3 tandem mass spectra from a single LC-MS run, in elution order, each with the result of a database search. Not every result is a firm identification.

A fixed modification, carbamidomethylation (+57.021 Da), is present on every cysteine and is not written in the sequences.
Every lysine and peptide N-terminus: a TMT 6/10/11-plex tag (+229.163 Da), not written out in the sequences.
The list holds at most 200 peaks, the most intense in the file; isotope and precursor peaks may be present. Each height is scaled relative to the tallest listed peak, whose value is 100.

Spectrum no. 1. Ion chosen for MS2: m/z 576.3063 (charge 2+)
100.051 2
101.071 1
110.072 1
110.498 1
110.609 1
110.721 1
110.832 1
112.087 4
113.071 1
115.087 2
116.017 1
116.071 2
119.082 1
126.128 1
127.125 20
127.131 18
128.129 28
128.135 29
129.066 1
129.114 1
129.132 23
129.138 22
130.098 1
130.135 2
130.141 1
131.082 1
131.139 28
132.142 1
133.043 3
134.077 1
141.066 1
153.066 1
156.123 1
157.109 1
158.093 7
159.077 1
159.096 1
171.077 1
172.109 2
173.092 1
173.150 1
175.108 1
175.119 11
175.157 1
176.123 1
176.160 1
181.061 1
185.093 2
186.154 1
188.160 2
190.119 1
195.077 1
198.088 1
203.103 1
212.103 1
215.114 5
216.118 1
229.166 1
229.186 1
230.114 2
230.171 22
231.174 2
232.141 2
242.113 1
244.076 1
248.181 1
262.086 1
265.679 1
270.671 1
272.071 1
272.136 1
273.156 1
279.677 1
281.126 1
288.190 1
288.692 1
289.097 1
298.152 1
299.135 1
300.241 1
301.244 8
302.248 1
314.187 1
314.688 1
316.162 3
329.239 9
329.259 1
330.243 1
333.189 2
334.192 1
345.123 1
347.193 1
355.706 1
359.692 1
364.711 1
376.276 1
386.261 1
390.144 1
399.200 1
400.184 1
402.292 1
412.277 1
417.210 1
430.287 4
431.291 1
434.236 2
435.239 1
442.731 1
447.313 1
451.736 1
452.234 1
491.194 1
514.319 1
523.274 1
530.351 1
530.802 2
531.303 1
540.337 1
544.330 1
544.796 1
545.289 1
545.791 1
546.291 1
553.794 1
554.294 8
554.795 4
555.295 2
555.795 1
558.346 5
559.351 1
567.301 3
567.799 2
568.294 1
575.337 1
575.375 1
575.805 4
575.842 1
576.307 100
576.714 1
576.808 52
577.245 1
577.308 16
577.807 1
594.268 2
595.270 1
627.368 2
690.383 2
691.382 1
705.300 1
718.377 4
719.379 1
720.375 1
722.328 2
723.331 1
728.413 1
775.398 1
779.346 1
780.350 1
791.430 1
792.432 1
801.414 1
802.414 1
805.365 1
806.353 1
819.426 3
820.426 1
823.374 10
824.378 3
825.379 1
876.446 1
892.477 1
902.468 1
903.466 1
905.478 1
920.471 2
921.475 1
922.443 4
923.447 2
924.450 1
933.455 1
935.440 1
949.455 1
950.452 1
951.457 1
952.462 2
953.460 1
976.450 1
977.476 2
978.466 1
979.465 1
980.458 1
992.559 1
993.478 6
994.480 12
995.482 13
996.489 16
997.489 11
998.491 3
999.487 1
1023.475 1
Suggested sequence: VTQCTTGR
Certainty: 0.99
What each peak is: y1 = 175.119, y2 = 232.141, y3 = 333.189, y4 = 434.236, y5 = 594.268, y6 = 722.328, y7 = 823.374, b1 = 329.239, b2 = 430.287, b3 = 558.346, b4 = 718.377, b5 = 819.426, b6 = 920.471, y1-H2O = 157.109, y1-NH3 = 158.093, y2-NH3 = 215.114, y3-NH3 = 316.162, y4-NH3 = 417.210, y6-NH3 = 705.300, y7-H2O = 805.365, y7-NH3 = 806.353, b2-H2O = 412.277, b3-H2O = 540.337, b5-H2O = 801.414, b6-H2O = 902.468, a1 = 301.244, a2 = 402.292, a3 = 530.351, a4 = 690.383, a5 = 791.430, a6 = 892.477, prec-H2O 2+ = 567.301, prec 2+ = 576.307, int. TQC = 390.144, int. TQCT = 491.194, imm(Q) = 101.071, imm(R-NH3) = 112.087, imm(R) = 129.114, imm(C(cam)) = 133.043, cleaved tag = 230.171, tag reporter = 126.128, tag reporter = 127.125, tag reporter = 127.131, tag reporter = 128.129, tag reporter = 128.135, tag reporter = 129.132, tag reporter = 129.138, tag reporter = 130.135, tag reporter = 130.141, tag reporter = 131.139, tag reporter 13C = 132.142, y1-NH3 13C = 159.096, y1 13C = 176.123, y2-NH3 13C = 216.118, cleaved tag 13C = 231.174, a1 13C = 302.248, b1 13C = 330.243, y3 13C = 334.192, b2 13C = 431.291, y4 13C = 435.239, b3 13C = 559.351, prec-H2O 2+ 13C = 567.799, prec 2+ 13C = 576.808, prec 2+ 13C2 = 577.308, prec 2+ 13C3 = 577.807, y5 13C = 595.270, a4 13C = 691.382, b4 13C = 719.379, b4 13C2 = 720.375, y6 13C = 723.331, a5 13C = 792.432, b5-H2O 13C = 802.414, b5 13C = 820.426, y7 13C = 824.378, y7 13C2 = 825.379, b6-H2O 13C = 903.466, b6 13C = 921.475

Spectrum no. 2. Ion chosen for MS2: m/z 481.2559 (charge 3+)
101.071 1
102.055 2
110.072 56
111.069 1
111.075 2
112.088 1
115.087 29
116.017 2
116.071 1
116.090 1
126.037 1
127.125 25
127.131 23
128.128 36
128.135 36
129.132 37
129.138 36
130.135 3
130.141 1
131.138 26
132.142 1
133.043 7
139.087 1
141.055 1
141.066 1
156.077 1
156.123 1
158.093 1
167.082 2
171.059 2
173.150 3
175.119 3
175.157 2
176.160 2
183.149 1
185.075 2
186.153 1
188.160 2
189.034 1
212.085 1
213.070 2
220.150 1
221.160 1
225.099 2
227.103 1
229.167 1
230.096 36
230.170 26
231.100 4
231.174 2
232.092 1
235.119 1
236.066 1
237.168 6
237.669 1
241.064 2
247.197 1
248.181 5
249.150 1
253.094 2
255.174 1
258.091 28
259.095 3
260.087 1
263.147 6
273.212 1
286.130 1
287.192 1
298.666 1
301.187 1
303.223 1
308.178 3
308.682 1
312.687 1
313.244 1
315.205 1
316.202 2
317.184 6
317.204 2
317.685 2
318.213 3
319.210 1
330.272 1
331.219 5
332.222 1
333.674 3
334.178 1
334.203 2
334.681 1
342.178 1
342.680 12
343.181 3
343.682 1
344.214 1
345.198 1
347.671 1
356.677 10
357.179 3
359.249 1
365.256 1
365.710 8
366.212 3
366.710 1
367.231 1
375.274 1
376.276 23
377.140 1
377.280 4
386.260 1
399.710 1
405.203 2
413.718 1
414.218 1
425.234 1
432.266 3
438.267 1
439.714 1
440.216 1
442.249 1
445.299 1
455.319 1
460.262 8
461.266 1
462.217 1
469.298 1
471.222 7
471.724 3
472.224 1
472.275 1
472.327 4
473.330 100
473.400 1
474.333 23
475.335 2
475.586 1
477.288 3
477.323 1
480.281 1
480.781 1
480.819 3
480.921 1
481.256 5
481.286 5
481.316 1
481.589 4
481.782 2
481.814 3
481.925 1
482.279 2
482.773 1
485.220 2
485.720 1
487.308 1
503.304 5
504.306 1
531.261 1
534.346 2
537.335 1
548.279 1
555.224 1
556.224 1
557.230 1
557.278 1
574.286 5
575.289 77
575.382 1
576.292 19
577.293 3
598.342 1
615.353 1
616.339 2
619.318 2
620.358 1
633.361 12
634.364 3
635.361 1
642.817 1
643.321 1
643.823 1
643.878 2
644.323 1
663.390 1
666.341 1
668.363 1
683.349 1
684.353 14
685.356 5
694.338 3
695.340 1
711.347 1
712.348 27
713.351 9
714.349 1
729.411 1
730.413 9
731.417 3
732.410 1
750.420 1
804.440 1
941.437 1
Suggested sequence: TEDHPCPK
Certainty: 0.99
What each peak is: y1 = 376.276, y2 = 473.330, y2 2+ = 237.168, y3 = 633.361, y3 2+ = 317.184, y4 = 730.413, y4 2+ = 365.710, b1 = 331.219, b2 = 460.262, b3 = 575.289, b4 = 712.348, b4 2+ = 356.677, b5 2+ = 405.203, b6 2+ = 485.220, y1-NH3 = 359.249, y2-H2O = 455.319, y3-H2O = 615.353, y3-NH3 = 616.339, b2-H2O = 442.249, b3-H2O = 557.278, b4-H2O = 694.338, b4-H2O 2+ = 347.671, a1 = 303.223, a2 = 432.266, a4 = 684.353, prec 3+ = 481.256, int. DH-CO = 225.099, int. PC-CO = 230.096, int. HP = 235.119, int. DH = 253.094, int. PC = 258.091, imm(E) = 102.055, imm(H) = 110.072, imm(C(cam)) = 133.043, cleaved tag = 230.170, tag reporter = 127.125, tag reporter = 127.131, tag reporter = 128.128, tag reporter = 128.135, tag reporter = 129.132, tag reporter = 129.138, tag reporter = 130.135, tag reporter = 130.141, tag reporter = 131.138, imm(H) 13C = 111.075, tag reporter 13C = 132.142, int. PC-CO 13C = 231.100, cleaved tag 13C = 231.174, y2 2+ 13C = 237.669, int. PC 13C = 259.095, y3 2+ 13C = 317.685, b1 13C = 332.222, b4 2+ 13C = 357.179, y4 2+ 13C = 366.212, y4 2+ 13C2 = 366.710, y1 13C = 377.280, b2 13C = 461.266, y2 13C = 474.333, y2 13C2 = 475.335, prec 3+ 13C = 481.589, prec 3+ 13C2 = 481.925, b6 2+ 13C = 485.720, b3 13C = 576.292, b3 13C2 = 577.293, y3 13C = 634.364, y3 13C2 = 635.361, a4 13C = 685.356, b4-H2O 13C = 695.340, b4 13C = 713.351, b4 13C2 = 714.349, y4 13C = 731.417

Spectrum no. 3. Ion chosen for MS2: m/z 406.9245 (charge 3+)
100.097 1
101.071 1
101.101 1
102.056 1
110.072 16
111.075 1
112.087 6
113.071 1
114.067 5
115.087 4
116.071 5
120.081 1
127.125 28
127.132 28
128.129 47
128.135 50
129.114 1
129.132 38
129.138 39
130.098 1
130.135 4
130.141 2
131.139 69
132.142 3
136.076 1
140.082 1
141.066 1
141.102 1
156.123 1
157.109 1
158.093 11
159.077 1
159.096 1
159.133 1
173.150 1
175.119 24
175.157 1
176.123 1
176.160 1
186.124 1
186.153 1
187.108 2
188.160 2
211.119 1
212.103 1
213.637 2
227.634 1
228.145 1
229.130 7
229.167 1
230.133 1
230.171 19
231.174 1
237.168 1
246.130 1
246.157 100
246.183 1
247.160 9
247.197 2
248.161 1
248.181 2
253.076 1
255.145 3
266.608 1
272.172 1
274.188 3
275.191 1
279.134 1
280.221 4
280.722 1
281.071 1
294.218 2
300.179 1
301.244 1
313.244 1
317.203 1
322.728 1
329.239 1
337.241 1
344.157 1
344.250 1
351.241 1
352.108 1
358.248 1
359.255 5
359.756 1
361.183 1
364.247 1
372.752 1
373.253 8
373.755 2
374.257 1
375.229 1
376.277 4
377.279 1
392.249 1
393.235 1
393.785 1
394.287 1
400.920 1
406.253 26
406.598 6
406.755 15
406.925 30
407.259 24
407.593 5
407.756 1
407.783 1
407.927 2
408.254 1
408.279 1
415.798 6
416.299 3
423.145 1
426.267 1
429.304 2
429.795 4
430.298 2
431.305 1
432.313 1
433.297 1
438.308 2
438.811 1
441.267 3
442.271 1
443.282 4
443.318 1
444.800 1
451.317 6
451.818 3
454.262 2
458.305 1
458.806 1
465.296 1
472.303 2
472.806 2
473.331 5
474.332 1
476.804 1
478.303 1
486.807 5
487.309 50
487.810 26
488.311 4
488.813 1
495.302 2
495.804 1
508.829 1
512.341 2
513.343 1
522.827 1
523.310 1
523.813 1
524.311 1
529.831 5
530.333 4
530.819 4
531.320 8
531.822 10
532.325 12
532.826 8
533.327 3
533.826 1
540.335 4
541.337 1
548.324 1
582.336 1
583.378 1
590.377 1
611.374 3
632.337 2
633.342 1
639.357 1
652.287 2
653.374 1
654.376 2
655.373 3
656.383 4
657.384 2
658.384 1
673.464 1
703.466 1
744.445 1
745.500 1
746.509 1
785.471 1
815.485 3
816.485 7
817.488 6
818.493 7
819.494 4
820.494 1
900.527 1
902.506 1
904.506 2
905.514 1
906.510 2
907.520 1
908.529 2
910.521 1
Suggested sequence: KGTIDAR
Certainty: 0.50
Other possibilities: KGTLDAR (0.50)
What each peak is (best match): y1 = 175.119, y2 = 246.157, y3 = 361.183, y6 = 632.337, b1 2+ = 294.218, b2 2+ = 322.728, b3 = 745.500, b3 2+ = 373.253, b4 2+ = 429.795, b5 2+ = 487.309, b6 2+ = 522.827, y1-H2O = 157.109, y1-NH3 = 158.093, y2-H2O = 228.145, y2-NH3 = 229.130, y3-NH3 = 344.157, b3-H2O 2+ = 364.247, b5-H2O 2+ = 478.303, prec-H2O 3+ = 400.920, prec 3+ = 406.925, int. GT-H2O = 141.066, int. GT = 159.077, imm(R-NH3) = 112.087, imm(R) = 129.114, cleaved tag = 230.171, tag reporter = 127.125, tag reporter = 127.132, tag reporter = 128.129, tag reporter = 128.135, tag reporter = 129.132, tag reporter = 129.138, tag reporter = 130.135, tag reporter = 130.141, tag reporter = 131.139, tag reporter 13C = 132.142, y1-NH3 13C = 159.096, y1 13C = 176.123, y2-NH3 13C = 230.133, cleaved tag 13C = 231.174, y2 13C = 247.160, y2 13C2 = 248.161, b3 2+ 13C = 373.755, b3 2+ 13C2 = 374.257, prec 3+ 13C = 407.259, prec 3+ 13C2 = 407.593, prec 3+ 13C3 = 407.927, b4 2+ 13C = 430.298, b5 2+ 13C = 487.810, b5 2+ 13C2 = 488.311, b5 2+ 13C3 = 488.813, y6 13C = 633.342, b3 13C = 746.509

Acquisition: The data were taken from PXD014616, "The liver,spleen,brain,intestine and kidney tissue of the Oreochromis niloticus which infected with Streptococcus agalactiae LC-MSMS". Species sampled: Oreochromis niloticus niloticus. Recorded for this sample: fraction: 5. Digestion was done with trypsin. These are HCD spectra acquired on Q Exactive.